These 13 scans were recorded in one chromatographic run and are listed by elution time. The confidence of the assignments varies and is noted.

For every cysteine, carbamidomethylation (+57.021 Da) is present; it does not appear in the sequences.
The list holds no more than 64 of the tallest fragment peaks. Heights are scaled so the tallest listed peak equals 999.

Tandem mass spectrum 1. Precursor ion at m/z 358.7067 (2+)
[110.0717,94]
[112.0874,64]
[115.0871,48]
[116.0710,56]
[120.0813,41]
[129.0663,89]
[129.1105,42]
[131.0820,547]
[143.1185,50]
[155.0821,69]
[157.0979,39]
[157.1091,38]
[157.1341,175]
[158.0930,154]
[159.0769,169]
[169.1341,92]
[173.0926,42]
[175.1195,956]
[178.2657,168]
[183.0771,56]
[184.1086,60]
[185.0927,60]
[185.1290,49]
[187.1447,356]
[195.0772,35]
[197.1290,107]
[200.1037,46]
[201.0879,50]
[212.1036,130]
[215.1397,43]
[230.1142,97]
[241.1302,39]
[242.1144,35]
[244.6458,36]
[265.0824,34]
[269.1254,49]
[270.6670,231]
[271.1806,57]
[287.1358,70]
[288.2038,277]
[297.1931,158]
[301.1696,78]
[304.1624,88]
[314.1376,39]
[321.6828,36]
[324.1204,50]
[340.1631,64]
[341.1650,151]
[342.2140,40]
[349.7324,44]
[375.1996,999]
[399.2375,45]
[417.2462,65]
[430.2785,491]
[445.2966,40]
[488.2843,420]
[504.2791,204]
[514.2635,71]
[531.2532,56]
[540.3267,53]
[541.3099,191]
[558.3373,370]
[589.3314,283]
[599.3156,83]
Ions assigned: y1 175.1195; y2 288.2038; y4 430.2785; y5 558.3373; b2 159.0769; b3 287.1358; y1-H2O 157.1091; y1-NH3 158.0930; y2-NH3 271.1806; y3-NH3 342.2140; y5-NH3 541.3099; b3-H2O 269.1254; b4-H2O 340.1631; a2 131.0820; immonium R-NH3 112.0874
Possible identities:
#1 SAQAALR | 30%

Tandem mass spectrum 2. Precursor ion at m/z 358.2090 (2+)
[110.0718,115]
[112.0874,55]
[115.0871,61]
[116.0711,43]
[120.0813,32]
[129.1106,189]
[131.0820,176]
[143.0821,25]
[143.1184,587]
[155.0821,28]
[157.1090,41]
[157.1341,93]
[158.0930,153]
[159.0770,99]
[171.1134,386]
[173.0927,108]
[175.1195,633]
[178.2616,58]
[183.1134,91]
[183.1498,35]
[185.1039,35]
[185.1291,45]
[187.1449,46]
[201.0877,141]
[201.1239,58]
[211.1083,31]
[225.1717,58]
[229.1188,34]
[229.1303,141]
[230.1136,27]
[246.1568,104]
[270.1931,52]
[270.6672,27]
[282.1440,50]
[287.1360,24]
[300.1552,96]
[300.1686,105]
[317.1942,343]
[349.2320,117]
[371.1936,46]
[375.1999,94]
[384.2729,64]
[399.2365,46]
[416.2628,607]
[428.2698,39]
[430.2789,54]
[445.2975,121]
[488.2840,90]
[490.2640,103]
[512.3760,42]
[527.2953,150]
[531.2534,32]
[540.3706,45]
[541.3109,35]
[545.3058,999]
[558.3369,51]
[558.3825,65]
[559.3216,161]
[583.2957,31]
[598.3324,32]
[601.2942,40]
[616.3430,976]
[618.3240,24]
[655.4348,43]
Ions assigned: y1 175.1195; y2 246.1568; y3 317.1942; y4 416.2628; y5 545.3058; y6 616.3430; b2 171.1134; b3 300.1552; y1-H2O 157.1090; y1-NH3 158.0930; y2-NH3 229.1303; y3-NH3 300.1686; y4-NH3 399.2365; y5-H2O 527.2953; y6-H2O 598.3324; b3-H2O 282.1440; a2 143.1184; internal-AA-CO 115.0871; internal-AA 143.0821; internal-AE-CO 173.0927; internal-AE 201.0877; internal-EV-CO 201.1239; internal-EV-H2O 211.1083; internal-EV 229.1188; internal-AEVA 371.1936; immonium R-NH3 112.0874
Possible identities:
#1 VAEVAAR | 95%

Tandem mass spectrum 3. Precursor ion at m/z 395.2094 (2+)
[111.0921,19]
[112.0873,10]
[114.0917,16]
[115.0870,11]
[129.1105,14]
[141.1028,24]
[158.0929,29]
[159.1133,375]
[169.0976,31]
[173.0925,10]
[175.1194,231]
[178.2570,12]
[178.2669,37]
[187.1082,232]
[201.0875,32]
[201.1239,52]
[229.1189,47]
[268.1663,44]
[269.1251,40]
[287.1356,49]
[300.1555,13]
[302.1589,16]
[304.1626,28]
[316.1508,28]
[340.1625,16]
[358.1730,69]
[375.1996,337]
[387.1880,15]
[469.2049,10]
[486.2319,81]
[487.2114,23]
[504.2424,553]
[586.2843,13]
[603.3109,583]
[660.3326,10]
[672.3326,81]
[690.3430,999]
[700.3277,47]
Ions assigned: y1 175.1194; y2 304.1626; y3 375.1996; y4 504.2424; y5 603.3109; y5^2+ 302.1589; y6 690.3430; b2 187.1082; y1-NH3 158.0929; y2-NH3 287.1356; y3-NH3 358.1730; y4-H2O 486.2319; y4-NH3 487.2114; y5-NH3 586.2843; y6-H2O 672.3326; b2-H2O 169.0976; b3-H2O 268.1663; a2 159.1133; internal-EA-CO 173.0925; internal-EA 201.0875; internal-VE-CO 201.1239; internal-VE 229.1189; internal-VEA 300.1555; internal-SVE 316.1508; internal-SVEA 387.1880; immonium R-NH3 112.0873
Possible identities:
#1 VSVEAER | 98%

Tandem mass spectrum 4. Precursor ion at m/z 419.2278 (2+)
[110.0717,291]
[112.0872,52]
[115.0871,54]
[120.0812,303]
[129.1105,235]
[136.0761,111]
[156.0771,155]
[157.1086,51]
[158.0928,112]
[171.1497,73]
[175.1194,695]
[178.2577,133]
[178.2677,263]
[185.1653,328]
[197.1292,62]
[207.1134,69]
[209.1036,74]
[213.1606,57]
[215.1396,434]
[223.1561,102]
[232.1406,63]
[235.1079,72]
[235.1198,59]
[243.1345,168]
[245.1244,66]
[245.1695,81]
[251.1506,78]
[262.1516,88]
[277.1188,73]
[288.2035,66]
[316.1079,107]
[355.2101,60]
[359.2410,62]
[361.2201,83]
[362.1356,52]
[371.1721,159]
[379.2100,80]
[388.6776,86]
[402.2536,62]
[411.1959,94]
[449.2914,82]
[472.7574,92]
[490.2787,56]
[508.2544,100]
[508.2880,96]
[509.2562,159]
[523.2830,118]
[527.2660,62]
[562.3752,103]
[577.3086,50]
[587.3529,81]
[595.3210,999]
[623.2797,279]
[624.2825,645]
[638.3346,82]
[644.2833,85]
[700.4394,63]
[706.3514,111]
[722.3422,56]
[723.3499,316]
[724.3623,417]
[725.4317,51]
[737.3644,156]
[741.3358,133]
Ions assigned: y1 175.1194; y2 262.1516; y3 361.2201; y4 508.2880; y5 595.3210; y6 724.3623; b2 243.1345; y1-H2O 157.1086; y1-NH3 158.0928; y2-NH3 245.1244; y4-H2O 490.2787; y5-H2O 577.3086; y6-H2O 706.3514; a2 215.1396; immonium R-NH3 112.0872; immonium F 120.0812
Possible identities:
#1 LESFVSR | 98%

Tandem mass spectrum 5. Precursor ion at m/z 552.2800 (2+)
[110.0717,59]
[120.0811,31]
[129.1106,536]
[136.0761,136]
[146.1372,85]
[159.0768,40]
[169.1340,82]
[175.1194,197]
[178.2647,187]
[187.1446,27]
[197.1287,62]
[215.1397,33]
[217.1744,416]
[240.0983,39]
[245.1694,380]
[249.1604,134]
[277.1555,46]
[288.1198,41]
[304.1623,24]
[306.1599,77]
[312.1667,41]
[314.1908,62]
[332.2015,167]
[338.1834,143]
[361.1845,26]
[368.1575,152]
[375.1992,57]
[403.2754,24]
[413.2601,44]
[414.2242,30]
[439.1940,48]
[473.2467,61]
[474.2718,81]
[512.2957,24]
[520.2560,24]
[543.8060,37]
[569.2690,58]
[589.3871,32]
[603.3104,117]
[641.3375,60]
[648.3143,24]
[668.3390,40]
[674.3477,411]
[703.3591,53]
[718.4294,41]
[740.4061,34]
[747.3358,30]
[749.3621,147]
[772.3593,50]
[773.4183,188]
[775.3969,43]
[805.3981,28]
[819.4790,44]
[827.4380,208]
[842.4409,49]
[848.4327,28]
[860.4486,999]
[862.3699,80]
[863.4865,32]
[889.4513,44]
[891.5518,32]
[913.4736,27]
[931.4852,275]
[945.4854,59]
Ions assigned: y1 175.1194; y2 306.1599; y4 520.2560; y5 648.3143; y6 749.3621; y7 848.4327; y8 945.4854; y8^2+ 473.2467; b2 159.0768
Possible identities:
#1 GTPVTQVDMR | 90%

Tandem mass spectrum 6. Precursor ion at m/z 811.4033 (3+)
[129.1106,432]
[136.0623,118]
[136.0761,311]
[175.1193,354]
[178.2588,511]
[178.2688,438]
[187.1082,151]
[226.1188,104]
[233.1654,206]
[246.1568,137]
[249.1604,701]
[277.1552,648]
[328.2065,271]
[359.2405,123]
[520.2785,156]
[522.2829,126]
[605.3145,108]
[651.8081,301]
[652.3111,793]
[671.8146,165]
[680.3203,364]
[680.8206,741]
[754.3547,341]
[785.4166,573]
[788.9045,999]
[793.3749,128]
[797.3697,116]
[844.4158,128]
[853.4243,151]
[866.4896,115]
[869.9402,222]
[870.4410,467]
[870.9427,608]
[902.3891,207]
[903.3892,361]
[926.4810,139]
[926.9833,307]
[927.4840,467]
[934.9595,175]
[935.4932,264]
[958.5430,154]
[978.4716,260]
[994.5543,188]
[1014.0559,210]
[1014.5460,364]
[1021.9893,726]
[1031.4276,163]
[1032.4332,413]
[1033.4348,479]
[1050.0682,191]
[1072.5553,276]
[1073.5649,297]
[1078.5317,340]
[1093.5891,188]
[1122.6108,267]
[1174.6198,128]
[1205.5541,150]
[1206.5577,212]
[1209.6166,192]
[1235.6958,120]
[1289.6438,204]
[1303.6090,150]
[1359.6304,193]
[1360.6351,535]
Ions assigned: y1 175.1193; y9 935.4932; y10 1072.5553; y11 1209.6166; y11^2+ 605.3145; y15^2+ 788.9045; y16^2+ 853.4243; y17^2+ 934.9595; y18^2+ 978.4716; y19^2+ 1021.9893; y20^2+ 1078.5317; b2 277.1552; y16-H2O^2+ 844.4158; b11-NH3 1206.5577; b15-H2O^2+ 797.3697; a2 249.1604; immonium Y 136.0761; y10 iso1 1073.5649
Possible identities:
#1 YLISSYEPAAQHHGGEGALYIR | 90%

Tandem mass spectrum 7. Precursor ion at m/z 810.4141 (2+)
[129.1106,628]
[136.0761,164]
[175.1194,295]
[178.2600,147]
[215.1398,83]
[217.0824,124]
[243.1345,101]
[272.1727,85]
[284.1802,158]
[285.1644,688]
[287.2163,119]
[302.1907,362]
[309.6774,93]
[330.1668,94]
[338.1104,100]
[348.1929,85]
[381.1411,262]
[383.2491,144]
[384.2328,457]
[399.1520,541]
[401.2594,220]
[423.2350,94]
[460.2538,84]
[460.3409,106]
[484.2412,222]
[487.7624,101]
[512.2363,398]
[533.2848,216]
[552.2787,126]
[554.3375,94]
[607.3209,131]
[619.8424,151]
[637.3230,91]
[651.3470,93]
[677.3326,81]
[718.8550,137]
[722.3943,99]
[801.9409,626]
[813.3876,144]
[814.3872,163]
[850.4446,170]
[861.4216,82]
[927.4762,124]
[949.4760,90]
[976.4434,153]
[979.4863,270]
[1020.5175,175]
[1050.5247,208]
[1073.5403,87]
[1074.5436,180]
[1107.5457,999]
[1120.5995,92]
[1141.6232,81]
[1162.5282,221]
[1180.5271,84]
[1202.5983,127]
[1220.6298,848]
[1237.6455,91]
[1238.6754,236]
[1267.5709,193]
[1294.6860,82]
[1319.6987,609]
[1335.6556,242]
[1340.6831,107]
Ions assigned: y1 175.1194; y7 813.3876; y9 1073.5403; b3 348.1929; b6-NH3 677.3326; b8-NH3 927.4762; immonium Y 136.0761
Possible identities:
#1 IAYAQFLHDASEVR | 35%

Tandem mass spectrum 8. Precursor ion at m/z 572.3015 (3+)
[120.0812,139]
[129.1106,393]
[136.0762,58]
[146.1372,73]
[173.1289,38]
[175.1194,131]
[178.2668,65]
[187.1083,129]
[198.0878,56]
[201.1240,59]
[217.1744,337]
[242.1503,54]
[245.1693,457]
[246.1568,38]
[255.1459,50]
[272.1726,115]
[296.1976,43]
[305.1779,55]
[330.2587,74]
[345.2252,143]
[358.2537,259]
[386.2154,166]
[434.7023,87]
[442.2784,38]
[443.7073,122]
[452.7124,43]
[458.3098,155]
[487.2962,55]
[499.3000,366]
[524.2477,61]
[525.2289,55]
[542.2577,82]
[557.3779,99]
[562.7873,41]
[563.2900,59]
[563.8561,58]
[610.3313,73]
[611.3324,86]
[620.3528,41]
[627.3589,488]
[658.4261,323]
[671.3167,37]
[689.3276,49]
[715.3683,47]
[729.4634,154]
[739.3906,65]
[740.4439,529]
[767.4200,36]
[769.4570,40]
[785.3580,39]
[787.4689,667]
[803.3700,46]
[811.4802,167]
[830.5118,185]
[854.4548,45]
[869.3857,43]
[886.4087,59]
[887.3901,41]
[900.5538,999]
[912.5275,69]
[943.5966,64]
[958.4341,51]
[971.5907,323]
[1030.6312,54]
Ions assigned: y1 175.1194; y2 272.1726; y3 386.2154; y4 499.3000; y5 627.3589; y6 740.4439; y7 811.4802; y8 912.5275; b5 542.2577; b6 689.3276; b7 803.3700; y2-NH3 255.1459; y5-NH3 610.3313; b5-H2O 524.2477; b5-NH3 525.2289; b6-H2O 671.3167; b7-H2O 785.3580; b8-H2O 886.4087; b8-NH3 887.3901; b9-NH3 958.4341; immonium F 120.0812
Possible identities:
#1 QALNDFNTALQINPR | 99%
Another precursor seems to contribute: LSLTGTIIVAR (2+, m/z 572.36): b2 201.1240; y2 246.1568; y3 345.2252; y4 458.3098; y7 729.4634; y8 830.5118; y9 943.5966; y10 1030.6312

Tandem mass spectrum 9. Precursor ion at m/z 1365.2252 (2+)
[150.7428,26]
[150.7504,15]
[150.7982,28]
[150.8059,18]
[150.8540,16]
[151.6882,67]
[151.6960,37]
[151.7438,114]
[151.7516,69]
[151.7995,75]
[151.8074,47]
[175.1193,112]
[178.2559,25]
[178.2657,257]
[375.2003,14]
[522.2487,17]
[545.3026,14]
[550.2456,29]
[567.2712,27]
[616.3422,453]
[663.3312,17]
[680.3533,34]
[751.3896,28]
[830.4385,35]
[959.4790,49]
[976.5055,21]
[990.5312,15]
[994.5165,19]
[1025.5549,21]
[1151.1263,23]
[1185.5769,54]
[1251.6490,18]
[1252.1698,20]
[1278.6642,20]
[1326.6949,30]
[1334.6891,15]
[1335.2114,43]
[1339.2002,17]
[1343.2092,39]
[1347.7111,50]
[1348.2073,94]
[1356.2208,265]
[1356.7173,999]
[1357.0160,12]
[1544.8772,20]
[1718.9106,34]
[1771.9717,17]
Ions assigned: y1 175.1193; y3 375.2003; y5 545.3026; y6 616.3422; y8 830.4385; y9 959.4790; y11 1185.5769; y20^2+ 1025.5549; b5 567.2712; b6 680.3533; b7 751.3896; b10 994.5165; b15 1544.8772; y16-NH3 1718.9106; b5-NH3 550.2456; b6-NH3 663.3312; b10-H2O 976.5055; precursor-H2O^2+ 1356.2208; precursor-NH3^2+ 1356.7173
Possible identities:
#1 QVAMHIAATAPLAIRPEEVDAAVAER | 90%

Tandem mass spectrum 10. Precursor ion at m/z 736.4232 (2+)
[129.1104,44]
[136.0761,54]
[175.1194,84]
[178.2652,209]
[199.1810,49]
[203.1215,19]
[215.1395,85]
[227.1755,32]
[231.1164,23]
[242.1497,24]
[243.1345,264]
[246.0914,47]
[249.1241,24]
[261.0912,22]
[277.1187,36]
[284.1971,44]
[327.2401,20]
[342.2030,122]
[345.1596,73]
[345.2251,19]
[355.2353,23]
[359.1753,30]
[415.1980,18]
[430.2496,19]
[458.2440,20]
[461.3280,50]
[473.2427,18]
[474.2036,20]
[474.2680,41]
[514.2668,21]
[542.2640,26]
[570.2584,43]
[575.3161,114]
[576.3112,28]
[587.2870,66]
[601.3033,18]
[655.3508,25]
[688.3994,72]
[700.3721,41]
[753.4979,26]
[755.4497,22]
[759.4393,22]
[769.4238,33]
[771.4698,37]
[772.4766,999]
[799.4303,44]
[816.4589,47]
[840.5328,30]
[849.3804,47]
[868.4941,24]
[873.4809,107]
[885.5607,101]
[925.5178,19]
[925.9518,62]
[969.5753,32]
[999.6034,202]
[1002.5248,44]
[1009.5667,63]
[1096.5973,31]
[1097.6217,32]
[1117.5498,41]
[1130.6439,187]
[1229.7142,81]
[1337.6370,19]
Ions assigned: nothing assigned
Possible identities: not identified

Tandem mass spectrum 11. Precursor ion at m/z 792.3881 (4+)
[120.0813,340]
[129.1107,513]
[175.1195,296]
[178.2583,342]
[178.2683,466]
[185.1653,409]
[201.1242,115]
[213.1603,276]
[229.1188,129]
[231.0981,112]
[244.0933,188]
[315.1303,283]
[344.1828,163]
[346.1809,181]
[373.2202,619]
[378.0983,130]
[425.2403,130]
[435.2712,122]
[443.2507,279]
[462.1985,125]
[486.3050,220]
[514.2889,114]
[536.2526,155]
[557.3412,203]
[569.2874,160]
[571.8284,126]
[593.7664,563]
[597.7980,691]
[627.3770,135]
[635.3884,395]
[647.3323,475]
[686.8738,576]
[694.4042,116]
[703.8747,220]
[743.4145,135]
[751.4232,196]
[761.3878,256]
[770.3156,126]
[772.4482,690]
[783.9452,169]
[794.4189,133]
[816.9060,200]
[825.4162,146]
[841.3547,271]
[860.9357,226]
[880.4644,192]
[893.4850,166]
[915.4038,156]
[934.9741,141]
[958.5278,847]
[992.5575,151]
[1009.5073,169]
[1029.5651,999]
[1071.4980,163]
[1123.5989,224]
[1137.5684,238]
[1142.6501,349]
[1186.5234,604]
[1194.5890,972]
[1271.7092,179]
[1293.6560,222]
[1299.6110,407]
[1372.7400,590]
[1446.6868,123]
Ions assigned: nothing assigned
Possible identities: no reliable match
Some peaks fit a peptide that may have been co-isolated: VITELAWHSLFIR (2+, m/z 792.95): y1 175.1195; b2 213.1603; y3 435.2712; b4 443.2507; y5 635.3884; y6 772.4482; y7 958.5278; y8 1029.5651; y9 1142.6501; y11 1372.7400

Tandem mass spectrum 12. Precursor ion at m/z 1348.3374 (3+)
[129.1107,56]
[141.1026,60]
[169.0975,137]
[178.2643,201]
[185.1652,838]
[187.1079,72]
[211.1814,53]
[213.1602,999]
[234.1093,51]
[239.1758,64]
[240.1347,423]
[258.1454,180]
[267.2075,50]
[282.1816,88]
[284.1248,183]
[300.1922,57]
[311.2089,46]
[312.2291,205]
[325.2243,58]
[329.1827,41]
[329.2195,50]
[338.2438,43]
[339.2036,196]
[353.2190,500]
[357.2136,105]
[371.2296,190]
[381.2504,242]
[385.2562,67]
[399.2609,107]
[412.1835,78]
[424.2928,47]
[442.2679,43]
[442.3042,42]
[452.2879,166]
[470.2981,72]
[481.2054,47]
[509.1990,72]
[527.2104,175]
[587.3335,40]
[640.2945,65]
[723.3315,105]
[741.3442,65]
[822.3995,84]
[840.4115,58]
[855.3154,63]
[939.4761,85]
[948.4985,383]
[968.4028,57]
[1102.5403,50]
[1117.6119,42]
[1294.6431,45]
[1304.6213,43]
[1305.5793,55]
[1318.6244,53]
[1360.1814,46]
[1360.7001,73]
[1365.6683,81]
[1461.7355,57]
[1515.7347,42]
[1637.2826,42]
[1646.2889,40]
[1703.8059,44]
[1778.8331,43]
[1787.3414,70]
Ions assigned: nothing assigned
Possible identities: no reliable match

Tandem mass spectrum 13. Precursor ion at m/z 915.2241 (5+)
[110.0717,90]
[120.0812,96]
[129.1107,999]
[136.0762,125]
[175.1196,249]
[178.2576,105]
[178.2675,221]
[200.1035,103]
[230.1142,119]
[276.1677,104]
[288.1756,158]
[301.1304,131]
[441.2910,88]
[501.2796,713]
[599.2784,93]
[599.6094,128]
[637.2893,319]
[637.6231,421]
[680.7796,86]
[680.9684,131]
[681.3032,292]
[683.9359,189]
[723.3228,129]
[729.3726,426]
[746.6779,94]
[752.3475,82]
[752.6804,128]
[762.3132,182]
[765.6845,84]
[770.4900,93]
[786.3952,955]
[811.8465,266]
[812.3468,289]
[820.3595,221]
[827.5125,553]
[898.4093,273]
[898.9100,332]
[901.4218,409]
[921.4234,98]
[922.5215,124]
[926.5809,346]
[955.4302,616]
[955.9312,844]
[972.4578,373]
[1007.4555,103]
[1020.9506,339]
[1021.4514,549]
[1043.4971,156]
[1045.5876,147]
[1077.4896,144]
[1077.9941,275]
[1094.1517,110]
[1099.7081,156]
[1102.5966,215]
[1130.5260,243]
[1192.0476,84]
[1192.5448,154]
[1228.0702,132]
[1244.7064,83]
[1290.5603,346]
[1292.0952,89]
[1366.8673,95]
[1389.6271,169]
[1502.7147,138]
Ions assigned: nothing assigned
Possible identities: not identified

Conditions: The sample is from Rhizobium etli CFN 42. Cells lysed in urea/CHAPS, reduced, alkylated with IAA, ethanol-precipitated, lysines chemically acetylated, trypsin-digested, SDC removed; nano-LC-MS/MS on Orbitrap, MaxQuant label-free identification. Recorded for this sample: strain: CFN42; material: free-living cells; setting: free-living culture; time: 6 h growth; medium: minimal medium with ammonium chloride and succinate. Proteins were subjected to digestion with trypsin. MS2 spectra: HCD, acquired on LTQ.